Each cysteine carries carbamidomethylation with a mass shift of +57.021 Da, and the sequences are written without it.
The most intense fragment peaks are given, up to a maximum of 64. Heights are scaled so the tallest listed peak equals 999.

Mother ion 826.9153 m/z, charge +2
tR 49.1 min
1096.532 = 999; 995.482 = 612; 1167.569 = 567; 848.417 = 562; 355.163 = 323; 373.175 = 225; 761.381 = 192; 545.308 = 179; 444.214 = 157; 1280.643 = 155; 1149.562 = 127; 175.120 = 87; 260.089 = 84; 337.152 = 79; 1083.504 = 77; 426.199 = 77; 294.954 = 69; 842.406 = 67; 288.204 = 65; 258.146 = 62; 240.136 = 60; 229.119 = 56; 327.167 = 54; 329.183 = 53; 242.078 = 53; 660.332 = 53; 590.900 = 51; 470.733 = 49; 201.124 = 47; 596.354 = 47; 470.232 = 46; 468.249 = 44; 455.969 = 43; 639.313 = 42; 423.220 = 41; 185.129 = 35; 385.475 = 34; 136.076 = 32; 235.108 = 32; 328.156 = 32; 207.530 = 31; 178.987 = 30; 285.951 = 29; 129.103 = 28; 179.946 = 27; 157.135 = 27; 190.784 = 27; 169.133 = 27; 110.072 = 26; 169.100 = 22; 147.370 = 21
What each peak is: 175.120 y1 +R, 288.204 y2 +L, 545.308 y4 +QE, 660.332 y5 +D, 761.381 y6 +T, 848.417 y7 +S, 995.482 y8 +F, 1096.532 y9 +T, 1167.569 y10 +A, 1280.643 y11 +L, 229.119 b2 +LN(deam), 373.175 b4 +GS, 1149.562 y10-H2O, 355.163 b4-H2O, 468.249 b5-H2O, 201.124 a2, 258.146 a3, 157.135 int(LA-CO), 185.129 int(LA), 235.108 int(FS), 242.078 int(N(deam)GS-H2O), 260.089 int(N(deam)GS), 329.183 int(GSLA)
Shortlist:
  LN(deam)GSLATFSTDQELR (confident, 99%)
Formula: C70H113N19O27
Species: Homo sapiens
Neutral mass: 1651.816 Da
Residues whose order the peaks leave open: L1-N2, G3-S4, Q12-E13

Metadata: organism=Homo sapiens. The digestion used trypsin. The spectra were recorded with HCD fragmentation.